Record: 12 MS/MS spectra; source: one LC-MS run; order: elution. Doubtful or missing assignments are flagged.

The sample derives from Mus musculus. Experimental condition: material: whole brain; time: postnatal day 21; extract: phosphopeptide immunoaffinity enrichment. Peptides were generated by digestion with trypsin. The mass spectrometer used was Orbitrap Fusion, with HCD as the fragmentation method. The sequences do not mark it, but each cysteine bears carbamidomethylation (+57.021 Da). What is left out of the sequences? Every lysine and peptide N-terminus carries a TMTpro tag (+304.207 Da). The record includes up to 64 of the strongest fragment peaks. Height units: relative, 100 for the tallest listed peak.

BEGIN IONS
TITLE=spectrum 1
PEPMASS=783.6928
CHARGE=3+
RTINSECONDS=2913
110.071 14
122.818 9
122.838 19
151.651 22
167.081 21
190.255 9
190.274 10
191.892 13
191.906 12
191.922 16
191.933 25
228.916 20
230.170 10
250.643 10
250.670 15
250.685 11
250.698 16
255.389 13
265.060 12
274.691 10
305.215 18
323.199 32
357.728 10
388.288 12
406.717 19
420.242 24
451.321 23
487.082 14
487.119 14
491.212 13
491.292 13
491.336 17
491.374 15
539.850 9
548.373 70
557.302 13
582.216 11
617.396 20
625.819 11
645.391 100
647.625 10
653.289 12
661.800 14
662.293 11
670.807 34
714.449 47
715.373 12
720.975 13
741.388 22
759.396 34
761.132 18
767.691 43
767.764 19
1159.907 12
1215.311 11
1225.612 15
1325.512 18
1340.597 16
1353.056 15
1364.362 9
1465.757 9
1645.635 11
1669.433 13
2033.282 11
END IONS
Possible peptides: {"DHTTPS(+79.97)ENGDVPS(+79.97)PK": 0.90, "DHTT(+79.97)PSENGDVPS(+79.97)PK": 0.10}
These differ only in where the modification sits.
Mods: phosphorylation on S6 and phosphorylation on S13 | Intensity explained: 33% | Bonds covered: 7 of 14 | Measured neutral mass: 2348.057 Da
Peak annotations under the best match:
- y1, 451.321
- y2, 548.373
- y2²⁺, 274.691
- y3, 715.373
- y4²⁺, 406.717
- b1, 420.242
- b2, 557.302
- b4, 759.396
- y3-H3PO4, 617.396
- y4-H3PO4, 714.449
- y4-H3PO4²⁺, 357.728
- b4-H2O, 741.388
- b10-H3PO4, 1340.597
- b10-H3PO4²⁺, 670.807
- immonium H, 110.071
- tag ion, 305.215

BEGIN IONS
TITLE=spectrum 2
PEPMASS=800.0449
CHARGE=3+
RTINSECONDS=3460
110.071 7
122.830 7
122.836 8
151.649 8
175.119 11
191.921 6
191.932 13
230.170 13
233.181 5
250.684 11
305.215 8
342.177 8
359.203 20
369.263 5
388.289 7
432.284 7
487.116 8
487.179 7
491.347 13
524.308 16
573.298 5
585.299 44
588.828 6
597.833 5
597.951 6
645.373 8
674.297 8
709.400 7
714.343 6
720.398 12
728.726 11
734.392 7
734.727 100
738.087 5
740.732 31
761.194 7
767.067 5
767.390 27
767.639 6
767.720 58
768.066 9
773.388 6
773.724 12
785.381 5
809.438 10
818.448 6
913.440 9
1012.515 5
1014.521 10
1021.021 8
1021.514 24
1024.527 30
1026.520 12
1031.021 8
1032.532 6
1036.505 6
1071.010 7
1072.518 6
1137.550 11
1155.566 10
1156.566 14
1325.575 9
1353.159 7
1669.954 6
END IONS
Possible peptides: {"KGS(+79.97)S(+79.97)DELQAEPEPSR": 0.99}
Mods: phosphorylation on S3 and phosphorylation on S4 | Intensity explained: 33% | Bonds covered: 9 of 14 | Measured neutral mass: 2397.113 Da
Peak annotations:
- y1, 175.119
- y3, 359.203
- y5, 585.299
- y6, 714.343
- y7, 785.381
- y8, 913.440
- y9, 1026.520
- y10, 1155.566
- b1²⁺, 369.263
- y3-NH3, 342.177
- y10-H2O, 1137.550
- b3-H3PO4²⁺, 432.284
- b5-H3PO4²⁺, 573.298
- p-H3PO4³⁺, 767.390
- tag ion, 305.215
- p-H3PO4³⁺ iso1, 767.720
- y10 iso1, 1156.566

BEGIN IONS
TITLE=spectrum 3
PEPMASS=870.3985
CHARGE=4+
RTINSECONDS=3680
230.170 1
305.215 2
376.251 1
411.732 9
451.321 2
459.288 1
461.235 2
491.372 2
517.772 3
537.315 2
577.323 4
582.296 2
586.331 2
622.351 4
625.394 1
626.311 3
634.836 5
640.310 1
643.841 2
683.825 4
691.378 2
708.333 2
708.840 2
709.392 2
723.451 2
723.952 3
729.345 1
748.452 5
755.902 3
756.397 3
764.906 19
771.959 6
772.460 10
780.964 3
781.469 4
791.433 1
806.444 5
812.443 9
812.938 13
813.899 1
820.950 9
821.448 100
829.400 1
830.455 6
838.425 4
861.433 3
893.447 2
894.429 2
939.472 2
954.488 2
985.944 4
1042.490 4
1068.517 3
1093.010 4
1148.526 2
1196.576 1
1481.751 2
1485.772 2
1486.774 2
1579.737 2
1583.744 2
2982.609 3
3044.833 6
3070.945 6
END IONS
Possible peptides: {"WLS(+79.97)AAGARNCDS(+79.97)VTTQDFLTCWLSVR": 0.30, "WLS(+79.97)AAGARNCDSVT(+79.97)TQDFLTCWLSVR": 0.05}
These differ only in where the modification sits.
Measured neutral mass: 3477.565 Da
Peak annotations under the best match:
- y7²⁺, 461.235
- y8²⁺, 517.772
- y13²⁺, 813.899
- y9-H2O²⁺, 582.296
- y10-NH3²⁺, 640.310
- tag ion, 305.215

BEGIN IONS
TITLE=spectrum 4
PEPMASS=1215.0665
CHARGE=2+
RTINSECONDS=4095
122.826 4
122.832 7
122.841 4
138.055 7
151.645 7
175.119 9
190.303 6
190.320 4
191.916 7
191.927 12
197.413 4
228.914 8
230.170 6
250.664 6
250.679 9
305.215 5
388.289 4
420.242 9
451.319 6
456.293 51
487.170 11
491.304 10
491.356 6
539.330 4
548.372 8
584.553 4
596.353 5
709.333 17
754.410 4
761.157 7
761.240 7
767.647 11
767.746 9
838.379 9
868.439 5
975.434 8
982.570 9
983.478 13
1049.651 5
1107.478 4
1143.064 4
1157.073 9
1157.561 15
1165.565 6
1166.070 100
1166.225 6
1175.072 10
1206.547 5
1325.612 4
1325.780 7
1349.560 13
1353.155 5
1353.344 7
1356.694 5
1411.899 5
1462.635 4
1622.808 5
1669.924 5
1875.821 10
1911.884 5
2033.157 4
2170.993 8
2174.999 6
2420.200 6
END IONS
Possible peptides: {"DSSDEHCVDISSVGT(+79.97)PLAR": 0.90}
Mods: phosphorylation on T15 | Intensity explained: 47% | Bonds covered: 8 of 18 | Measured neutral mass: 2428.118 Da
Peak annotations:
- y1, 175.119
- y4, 456.293
- b1, 420.242
- b4, 709.333
- b5, 838.379
- b6, 975.434
- b9, 1349.560
- b10, 1462.635
- y5-H3PO4, 539.330
- y6-H3PO4, 596.353
- y10-H3PO4, 982.570
- y13-H3PO4, 1356.694
- y15-H3PO4, 1622.808
- y18-H3PO4, 1911.884
- b15-H3PO4, 1875.821
- p-H3PO4²⁺, 1166.070
- p-NH3²⁺, 1206.547
- tag ion, 305.215

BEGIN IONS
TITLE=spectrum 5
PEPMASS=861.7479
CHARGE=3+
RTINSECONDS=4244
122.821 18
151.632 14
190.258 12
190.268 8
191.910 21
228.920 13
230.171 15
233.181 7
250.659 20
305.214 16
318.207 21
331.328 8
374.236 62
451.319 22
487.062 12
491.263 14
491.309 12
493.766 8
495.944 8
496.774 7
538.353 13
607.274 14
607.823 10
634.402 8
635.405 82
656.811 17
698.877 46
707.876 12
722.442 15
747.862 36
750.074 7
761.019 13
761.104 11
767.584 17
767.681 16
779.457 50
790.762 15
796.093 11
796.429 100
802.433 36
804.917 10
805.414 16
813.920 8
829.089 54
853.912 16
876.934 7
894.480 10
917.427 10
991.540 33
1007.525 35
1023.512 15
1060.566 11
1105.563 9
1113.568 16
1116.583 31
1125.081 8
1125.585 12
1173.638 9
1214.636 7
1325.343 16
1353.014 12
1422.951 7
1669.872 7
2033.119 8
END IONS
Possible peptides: {"S(+79.97)PERTEEVLS(+79.97)PDGSPSK": 0.99}
Mods: phosphorylation on S1 and phosphorylation on S10 | Intensity explained: 39% | Bonds covered: 9 of 16 | Measured neutral mass: 2582.222 Da
Peak annotations:
- y1, 451.319
- y2, 538.353
- y3, 635.405
- y3²⁺, 318.207
- y4, 722.442
- y5, 779.457
- y6, 894.480
- y7, 991.540
- b7²⁺, 607.274
- b8²⁺, 656.811
- y8-H3PO4, 1060.566
- y9-H3PO4, 1173.638
- y16-H3PO4²⁺, 1007.525
- b6-H3PO4²⁺, 493.766
- b8-H3PO4, 1214.636
- b8-H3PO4²⁺, 607.823
- b10-H3PO4²⁺, 747.862
- b12-H3PO4²⁺, 853.912
- p-H3PO4³⁺, 829.089
- tag ion, 305.214

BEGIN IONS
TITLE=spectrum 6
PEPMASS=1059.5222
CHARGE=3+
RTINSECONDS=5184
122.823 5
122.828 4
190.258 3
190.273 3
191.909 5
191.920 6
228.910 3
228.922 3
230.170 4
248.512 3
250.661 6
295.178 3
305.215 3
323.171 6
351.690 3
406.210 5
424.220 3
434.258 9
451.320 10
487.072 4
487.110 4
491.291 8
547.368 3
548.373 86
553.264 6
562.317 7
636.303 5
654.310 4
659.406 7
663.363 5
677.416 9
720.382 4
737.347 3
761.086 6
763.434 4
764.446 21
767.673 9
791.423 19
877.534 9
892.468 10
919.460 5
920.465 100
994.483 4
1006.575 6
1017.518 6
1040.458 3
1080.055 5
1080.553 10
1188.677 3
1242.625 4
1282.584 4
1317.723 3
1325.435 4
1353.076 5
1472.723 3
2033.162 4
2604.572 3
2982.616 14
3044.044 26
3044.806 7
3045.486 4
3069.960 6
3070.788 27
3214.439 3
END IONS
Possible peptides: {"EGATGAEPPQTETTSES(+79.97)LELSEPK": 0.70, "EGATGAEPPQTETTS(+79.97)ESLELSEPK": 0.15, "EGATGAEPPQTET(+79.97)TSESLELSEPK": 0.05, "EGATGAEPPQTETT(+79.97)SESLELSEPK": 0.05}
These differ only in where the modification sits.
Measured neutral mass: 3175.545 Da
Peak annotations under the best match:
- y1, 451.320
- y2, 548.373
- y3, 677.416
- y4, 764.446
- y5, 877.534
- y6, 1006.575
- b1, 434.258
- b3, 562.317
- b4, 663.363
- b5, 720.382
- b6, 791.423
- b7, 920.465
- b8, 1017.518
- b10, 1242.625
- b12, 1472.723
- y3-H2O, 659.406
- y8-H3PO4, 1188.677
- y9-H3PO4, 1317.723
- y17-H3PO4²⁺, 1080.055
- a7, 892.468
- internal PPQ, 323.171
- internal PPQT, 424.220
- internal PPQTE, 553.264
- internal PPQTET, 654.310
- tag ion, 305.215
- y17-H3PO4²⁺ iso1, 1080.553

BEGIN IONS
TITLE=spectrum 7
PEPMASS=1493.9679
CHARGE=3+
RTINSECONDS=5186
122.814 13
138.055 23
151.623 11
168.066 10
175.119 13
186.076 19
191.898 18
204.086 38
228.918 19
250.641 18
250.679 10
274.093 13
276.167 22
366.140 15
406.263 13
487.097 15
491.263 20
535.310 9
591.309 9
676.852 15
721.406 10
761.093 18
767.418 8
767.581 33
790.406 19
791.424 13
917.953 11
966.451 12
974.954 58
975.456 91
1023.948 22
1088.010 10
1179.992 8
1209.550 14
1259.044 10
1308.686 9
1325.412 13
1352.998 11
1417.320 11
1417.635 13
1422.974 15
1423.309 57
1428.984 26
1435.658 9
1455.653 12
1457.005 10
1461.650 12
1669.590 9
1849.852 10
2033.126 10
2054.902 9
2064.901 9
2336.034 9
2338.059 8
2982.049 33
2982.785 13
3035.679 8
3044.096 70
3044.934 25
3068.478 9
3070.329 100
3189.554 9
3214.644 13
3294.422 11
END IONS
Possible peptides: {"TESVS(+79.97)EASTRPEGESDPEGADSSCNES(+79.97)VTTQLSSVETR": 0.15, "TESVSEASTRPEGES(+79.97)DPEGADSSCNES(+79.97)VTTQLSSVETR": 0.10, "TESVS(+79.97)EASTRPEGESDPEGADSSCNESVT(+79.97)TQLSSVETR": 0.10, "TESVS(+79.97)EASTRPEGESDPEGADSSCNESVTT(+79.97)QLSSVETR": 0.10}
These differ only in where the modification sits.
Measured neutral mass: 4478.882 Da
Peak annotations under the best match:
- y1, 175.119
- y2, 276.167
- y5, 591.309
- y7, 791.424
- b1, 406.263
- b2, 535.310
- b4, 721.406
- b16²⁺, 1023.948
- y22-H3PO4, 2336.034
- y31-H3PO4, 3294.422
- b16-H3PO4²⁺, 974.954
- b18-H3PO4²⁺, 1088.010
- b21-H3PO4²⁺, 1209.550
- b16-H3PO4²⁺ iso1, 975.456

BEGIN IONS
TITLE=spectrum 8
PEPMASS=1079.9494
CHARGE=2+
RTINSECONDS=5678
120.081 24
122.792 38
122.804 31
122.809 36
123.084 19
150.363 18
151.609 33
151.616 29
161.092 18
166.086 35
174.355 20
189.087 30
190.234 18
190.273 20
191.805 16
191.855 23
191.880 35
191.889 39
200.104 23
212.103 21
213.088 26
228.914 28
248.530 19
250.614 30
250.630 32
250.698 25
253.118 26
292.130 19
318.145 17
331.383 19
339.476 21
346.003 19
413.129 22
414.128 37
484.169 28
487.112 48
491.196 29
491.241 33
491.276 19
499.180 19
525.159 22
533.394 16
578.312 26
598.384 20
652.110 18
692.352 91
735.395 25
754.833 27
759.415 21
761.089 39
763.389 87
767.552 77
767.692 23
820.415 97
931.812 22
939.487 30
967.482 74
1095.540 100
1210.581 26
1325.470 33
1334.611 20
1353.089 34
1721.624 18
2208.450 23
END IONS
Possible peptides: {"GESNAGFQNS(+79.97)DDAQTSF": 0.90, "GESNAGFQNSDDAQT(+79.97)SF": 0.05}
These differ only in where the modification sits.
Mods: phosphorylation on S10 | Intensity explained: 31% | Bonds covered: 9 of 16 | Measured neutral mass: 2157.884 Da
Peak annotations under the best match:
- y1, 166.086
- y2, 253.118
- b2, 491.276
- b3, 578.312
- b4, 692.352
- b5, 763.389
- b6, 820.415
- b7, 967.482
- b8, 1095.540
- a5, 735.395
- a7, 939.487
- immonium F, 120.081

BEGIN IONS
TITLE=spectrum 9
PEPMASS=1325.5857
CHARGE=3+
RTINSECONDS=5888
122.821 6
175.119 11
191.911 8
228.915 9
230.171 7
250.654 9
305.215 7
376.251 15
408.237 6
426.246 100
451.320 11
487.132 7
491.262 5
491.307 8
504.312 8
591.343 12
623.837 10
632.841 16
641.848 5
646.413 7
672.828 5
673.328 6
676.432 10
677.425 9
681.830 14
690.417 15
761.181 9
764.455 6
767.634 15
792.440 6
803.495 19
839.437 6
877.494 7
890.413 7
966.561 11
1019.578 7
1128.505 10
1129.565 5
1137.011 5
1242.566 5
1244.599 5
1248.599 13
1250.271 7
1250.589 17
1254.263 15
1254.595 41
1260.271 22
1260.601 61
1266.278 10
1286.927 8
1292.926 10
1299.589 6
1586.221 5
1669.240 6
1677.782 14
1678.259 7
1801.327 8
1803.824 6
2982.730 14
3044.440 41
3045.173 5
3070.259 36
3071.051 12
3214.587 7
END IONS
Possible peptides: {"AQSVLYQS(+79.97)DLDESESCTAEDGATSRPLSS(+79.97)PPGR": 0.80, "AQSVLYQS(+79.97)DLDESESCTAEDGATSRPLS(+79.97)SPPGR": 0.05}
These differ only in where the modification sits.
Measured neutral mass: 3973.735 Da
Peak annotations under the best match:
- y1, 175.119
- y4, 426.246
- y8, 890.413
- y13²⁺, 681.830
- b1, 376.251
- b2, 504.312
- b3, 591.343
- b4, 690.417
- b5, 803.495
- b6, 966.561
- y4-H2O, 408.237
- y8-H3PO4, 792.440
- y13-H3PO4²⁺, 632.841
- y13-H2O²⁺, 672.828
- y22-H3PO4²⁺, 1137.011
- b8-NH3, 1244.599
- p-H3PO4³⁺, 1292.926
- tag ion, 305.215
- y13-H2O²⁺ iso1, 673.328

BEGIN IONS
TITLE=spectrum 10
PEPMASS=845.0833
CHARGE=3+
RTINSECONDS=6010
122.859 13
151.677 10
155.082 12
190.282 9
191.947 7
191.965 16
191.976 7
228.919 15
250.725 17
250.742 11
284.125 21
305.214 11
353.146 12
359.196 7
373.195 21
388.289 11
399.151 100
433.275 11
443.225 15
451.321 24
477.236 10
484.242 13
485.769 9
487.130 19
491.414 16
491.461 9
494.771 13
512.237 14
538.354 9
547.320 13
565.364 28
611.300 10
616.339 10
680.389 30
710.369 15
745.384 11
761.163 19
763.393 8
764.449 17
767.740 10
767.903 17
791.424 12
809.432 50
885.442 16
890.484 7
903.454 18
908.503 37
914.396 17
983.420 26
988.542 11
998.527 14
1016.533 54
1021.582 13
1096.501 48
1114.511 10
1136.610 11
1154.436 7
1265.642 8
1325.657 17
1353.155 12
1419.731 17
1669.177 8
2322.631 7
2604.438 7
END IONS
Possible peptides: {"QNS(+79.97)EASLPGEDIVEDNK": 0.99}
Mods: phosphorylation on S3 | Intensity explained: 59% | Bonds covered: 11 of 16 | Measured neutral mass: 2532.228 Da
Peak annotations:
- y1, 451.321
- y2, 565.364
- y3, 680.389
- y4, 809.432
- y5, 908.503
- y6, 1021.582
- y7, 1136.610
- y10, 1419.731
- y10²⁺, 710.369
- b1, 433.275
- b2, 547.320
- b5, 914.396
- b7, 1114.511
- y4-H2O, 791.424
- y5-H2O, 890.484
- b3-H3PO4, 616.339
- b4-H3PO4, 745.384
- b6-H3PO4, 903.454
- b6-H2O, 983.420
- b7-H3PO4, 1016.533
- b7-H2O, 1096.501
- internal PG, 155.082
- internal PGE, 284.125
- internal PGED, 399.151
- internal PGEDI, 512.237
- internal PGEDIV, 611.300
- tag ion, 305.214

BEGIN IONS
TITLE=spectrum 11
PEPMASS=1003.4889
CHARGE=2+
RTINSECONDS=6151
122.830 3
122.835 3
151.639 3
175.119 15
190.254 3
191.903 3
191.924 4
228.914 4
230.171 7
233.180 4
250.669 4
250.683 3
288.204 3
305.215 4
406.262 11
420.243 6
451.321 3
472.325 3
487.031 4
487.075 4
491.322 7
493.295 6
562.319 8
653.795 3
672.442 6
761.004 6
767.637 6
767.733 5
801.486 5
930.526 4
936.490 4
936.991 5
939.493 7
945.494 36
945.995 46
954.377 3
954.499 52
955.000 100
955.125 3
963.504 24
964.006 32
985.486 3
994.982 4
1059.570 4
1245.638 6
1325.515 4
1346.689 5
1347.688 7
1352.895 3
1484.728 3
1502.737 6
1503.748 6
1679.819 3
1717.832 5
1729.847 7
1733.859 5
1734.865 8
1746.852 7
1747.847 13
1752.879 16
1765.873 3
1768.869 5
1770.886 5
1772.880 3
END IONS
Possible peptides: {"TSS(+79.97)TGEEEESLAILR": 0.95}
Mods: phosphorylation on S3 | Intensity explained: 43% | Bonds covered: 11 of 14 | Measured neutral mass: 2004.963 Da
Peak annotations:
- y1, 175.119
- y2, 288.204
- y4, 472.325
- y6, 672.442
- y7, 801.486
- y8, 930.526
- y9, 1059.570
- y11, 1245.638
- y12, 1346.689
- b1, 406.262
- b2, 493.295
- y14-H3PO4, 1502.737
- b3-H3PO4, 562.319
- p-H3PO4²⁺, 954.499
- p-NH3²⁺, 994.982
- tag ion, 305.215
- p-H3PO4²⁺ iso1, 955.000
- y12 iso1, 1347.688
- y14-H3PO4 iso1, 1503.748

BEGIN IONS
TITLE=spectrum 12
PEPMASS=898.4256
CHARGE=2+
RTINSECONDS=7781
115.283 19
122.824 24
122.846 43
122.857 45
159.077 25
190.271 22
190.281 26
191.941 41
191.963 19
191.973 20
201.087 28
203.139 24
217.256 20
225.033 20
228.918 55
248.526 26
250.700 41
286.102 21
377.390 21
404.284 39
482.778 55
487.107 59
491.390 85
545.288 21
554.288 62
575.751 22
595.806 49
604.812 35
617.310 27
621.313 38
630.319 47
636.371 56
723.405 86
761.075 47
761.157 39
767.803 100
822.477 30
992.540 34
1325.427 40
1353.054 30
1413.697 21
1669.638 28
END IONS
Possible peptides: {"VTMSVS(+79.97)TDTSAEAL": 0.60, "VTMSVST(+79.97)DTSAEAL": 0.25}
These differ only in where the modification sits.
Measured neutral mass: 1794.837 Da
Peak annotations under the best match:
- y2, 203.139
- b1, 404.284
- b3, 636.371
- b4, 723.405
- b5, 822.477
- b7-H3PO4, 992.540